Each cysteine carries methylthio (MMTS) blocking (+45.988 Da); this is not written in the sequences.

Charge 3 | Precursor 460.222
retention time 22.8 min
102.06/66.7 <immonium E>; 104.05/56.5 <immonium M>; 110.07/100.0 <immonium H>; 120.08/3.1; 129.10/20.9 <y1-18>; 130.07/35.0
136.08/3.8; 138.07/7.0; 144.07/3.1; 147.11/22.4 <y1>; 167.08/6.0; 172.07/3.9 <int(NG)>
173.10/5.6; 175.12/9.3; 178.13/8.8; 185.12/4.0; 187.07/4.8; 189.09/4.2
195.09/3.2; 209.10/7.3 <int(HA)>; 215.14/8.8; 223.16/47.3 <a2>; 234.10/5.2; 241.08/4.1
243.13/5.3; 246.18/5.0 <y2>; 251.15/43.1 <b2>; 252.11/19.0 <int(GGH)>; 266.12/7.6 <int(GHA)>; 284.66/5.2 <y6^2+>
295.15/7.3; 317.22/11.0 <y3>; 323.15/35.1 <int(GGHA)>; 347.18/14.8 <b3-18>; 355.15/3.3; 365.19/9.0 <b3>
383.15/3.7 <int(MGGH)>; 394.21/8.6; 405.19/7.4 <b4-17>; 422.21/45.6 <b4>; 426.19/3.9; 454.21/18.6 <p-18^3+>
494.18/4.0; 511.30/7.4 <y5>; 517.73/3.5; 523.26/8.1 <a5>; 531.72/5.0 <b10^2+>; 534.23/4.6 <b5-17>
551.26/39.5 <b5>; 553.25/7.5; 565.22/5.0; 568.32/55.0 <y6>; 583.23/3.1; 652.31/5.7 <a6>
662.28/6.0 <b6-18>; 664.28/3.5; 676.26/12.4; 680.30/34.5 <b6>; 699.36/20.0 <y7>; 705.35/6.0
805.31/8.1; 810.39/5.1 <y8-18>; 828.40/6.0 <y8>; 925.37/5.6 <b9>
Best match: HINGEEMGGHAVK
Probability correct: 0.99
PTMs: none; Formula: C57H91N19O19S; Matched intensity: 79%; Cleavages seen: 11 of 12; From protein: Peptidase C1A papain C-terminal domain-containing protein (KY290_015923, A0ABQ7VTT6); Location: 270-282; Protein's organism: Solanum tuberosum; Neutral mass: 1377.644 Da; Residues the ladder does not order: H1-I2

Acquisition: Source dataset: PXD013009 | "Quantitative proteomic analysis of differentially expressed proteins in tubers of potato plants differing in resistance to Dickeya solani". Sample organism: Solanum tuberosum. Conditions of this sample: material: tuber tissue. The peptides result from digestion with trypsin. Instrument for these spectra: Q Exactive.